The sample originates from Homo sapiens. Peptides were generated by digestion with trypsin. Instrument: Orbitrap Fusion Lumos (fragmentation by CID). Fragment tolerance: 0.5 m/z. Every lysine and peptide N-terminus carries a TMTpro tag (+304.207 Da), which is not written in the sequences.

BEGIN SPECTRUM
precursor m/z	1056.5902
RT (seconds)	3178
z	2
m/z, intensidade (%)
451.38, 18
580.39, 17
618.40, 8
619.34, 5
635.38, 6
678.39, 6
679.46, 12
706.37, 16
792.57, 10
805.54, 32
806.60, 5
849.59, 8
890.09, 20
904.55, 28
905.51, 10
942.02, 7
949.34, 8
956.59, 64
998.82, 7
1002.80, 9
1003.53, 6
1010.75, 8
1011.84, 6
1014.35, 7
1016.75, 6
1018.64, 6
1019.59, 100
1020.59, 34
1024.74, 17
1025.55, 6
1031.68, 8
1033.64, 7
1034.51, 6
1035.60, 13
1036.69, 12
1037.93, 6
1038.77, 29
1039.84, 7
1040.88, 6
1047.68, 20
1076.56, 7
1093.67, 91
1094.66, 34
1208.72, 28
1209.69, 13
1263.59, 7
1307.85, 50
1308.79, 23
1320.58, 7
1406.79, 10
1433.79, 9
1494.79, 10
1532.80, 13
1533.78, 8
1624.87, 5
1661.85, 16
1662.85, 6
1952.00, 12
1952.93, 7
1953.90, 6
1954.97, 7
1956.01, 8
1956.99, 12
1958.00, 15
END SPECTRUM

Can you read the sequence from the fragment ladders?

For the precursor at m/z 1056.5902 in charge state 2+, the neutral mass is 2111.166 Da.

y series read C-terminus first; origin at water plus a proton (19.018):
y1 451.38: +432.36 = K(+304.21)
y2 580.39: +129.01 = E
y3 679.46: +99.07 = V
y4 792.57: +113.11 = L/I
y6 1036.69: +244.12 = a gap that may be D + E, or F + P, or L/I + M, or M(+15.99) + P (this step gives no order)
y7 1093.67: +56.98 = G
y8 1208.72: +115.05 = D
y9 1307.85: +99.13 = V
y10 1406.79: +98.94 = V
MH+ exceeds the last y ion by 705.38, corresponding to a stretch that the mass alone does not identify

The b-ion series, read from the N-terminus, with a start of 1.007 (one proton):
b? 635.38: +634.37 = a stretch that the mass alone does not identify
b? 706.37: +70.99 = A
b? 805.54: +99.17 = V
b? 904.55: +99.01 = V
b? 1019.59: +115.04 = D
b? 1076.56: +56.97 = G
b? 1320.58: +244.02 = a gap that may be D + E, or F + P, or L/I + M, or M(+15.99) + P (this step gives no order)
b? 1433.79: +113.21 = L/I
b? 1532.80: +99.01 = V
b? 1661.85: +129.05 = E
The whole peptide (MH+ - H2O) lies 432.31 above the last b ion, matching K(+304.21)

Partial sequence: <gap 634.37>AVVDG<gap 244.02>LVEK. I and L are not distinguished.

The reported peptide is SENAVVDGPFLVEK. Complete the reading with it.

634.37: [+304.2071]-SEN, 634.325 by calculation
244.02: PF, 244.121 by calculation
Whole peptide: calculated 2111.176 Da, measured 2111.166.

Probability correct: 99%
Peak labels:
451.38: y1
580.39: y2
618.40: b3-NH3
635.38: b3
678.39: a4
679.46: y3
706.37: b4
792.57: y4
805.54: b5
806.60: b5+i
904.55: b6
905.51: b6+i
1018.64: y6-H2O
1019.59: b7
1020.59: b7+i
1036.69: y6
1047.68: precursor-H2O^2
1076.56: b8
1093.67: y7
1094.66: y7+i
1208.72: y8
1209.69: y8+i
1307.85: y9
1308.79: y9+i
1320.58: b10
1406.79: y10
1433.79: b11
1532.80: b12
1533.78: b12+i
1661.85: b13
1662.85: b13+i